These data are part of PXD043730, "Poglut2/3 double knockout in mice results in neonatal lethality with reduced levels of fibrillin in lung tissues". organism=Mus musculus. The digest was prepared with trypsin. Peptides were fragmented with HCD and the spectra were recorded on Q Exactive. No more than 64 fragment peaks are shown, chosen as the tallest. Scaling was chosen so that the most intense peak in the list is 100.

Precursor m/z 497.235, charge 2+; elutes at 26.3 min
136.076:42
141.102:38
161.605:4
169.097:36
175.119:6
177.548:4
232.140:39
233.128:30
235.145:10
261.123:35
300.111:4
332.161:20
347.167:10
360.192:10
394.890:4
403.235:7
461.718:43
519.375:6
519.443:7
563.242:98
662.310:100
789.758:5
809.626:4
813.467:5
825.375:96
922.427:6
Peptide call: APYVSEDGR
Reliability: secure, 99%
Competing matches: none in contention
Theoretical neutral mass: 992.4563 Da
Matched intensity: 91%
Bond coverage: 7 of 8
Neutral mass: 992.455 Da
Stretches of unproven order: S5-E6
Fragment assignments: 136.076 (immonium Y) | 141.102 (a2+) | 169.097 (b2+) | 175.119 (y1+) | 232.140 (y2+) | 233.128 (internal PY-CO) | 261.123 (internal PY) | 332.161 (b3+) | 347.167 (y3+) | 360.192 (internal PYV) | 461.718 (y8++) | 563.242 (y5+) | 662.310 (y6+) | 825.375 (y7+) | 922.427 (y8+)